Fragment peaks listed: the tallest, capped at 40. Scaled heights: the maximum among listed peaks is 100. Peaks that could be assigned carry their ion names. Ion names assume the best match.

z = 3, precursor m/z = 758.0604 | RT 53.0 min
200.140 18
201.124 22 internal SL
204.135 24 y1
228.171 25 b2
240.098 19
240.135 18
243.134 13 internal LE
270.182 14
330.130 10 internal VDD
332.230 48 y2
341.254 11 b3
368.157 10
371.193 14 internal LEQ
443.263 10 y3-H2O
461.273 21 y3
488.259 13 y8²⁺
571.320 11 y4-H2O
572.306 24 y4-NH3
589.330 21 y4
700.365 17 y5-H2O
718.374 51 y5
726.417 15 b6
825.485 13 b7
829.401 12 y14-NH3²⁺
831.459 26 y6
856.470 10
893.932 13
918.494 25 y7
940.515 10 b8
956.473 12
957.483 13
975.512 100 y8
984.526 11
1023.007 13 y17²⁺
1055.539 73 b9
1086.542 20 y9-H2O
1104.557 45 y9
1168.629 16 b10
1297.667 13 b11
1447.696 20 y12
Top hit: VKLEQQVDDLEGSLEQEKK(+57.02)
ID confidence: 0.55
Also possible: VKLEQQVDDLEGSLEQEK(+57.02)K (prob. 0.15); other (prob. 0.30)
Measured neutral mass: 2271.159 Da

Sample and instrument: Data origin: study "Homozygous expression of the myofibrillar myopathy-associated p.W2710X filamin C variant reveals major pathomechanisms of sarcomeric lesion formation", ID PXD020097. Derived from Mus musculus. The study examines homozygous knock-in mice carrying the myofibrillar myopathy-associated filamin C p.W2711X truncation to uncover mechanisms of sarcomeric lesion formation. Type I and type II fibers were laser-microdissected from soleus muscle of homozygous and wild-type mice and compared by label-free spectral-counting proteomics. Conditions of this sample: material: soleus muscle fiber sarcoplasm, laser-microdissected; extract: tryptic digest. The protease here was trypsin. Spectra were acquired on Q Exactive.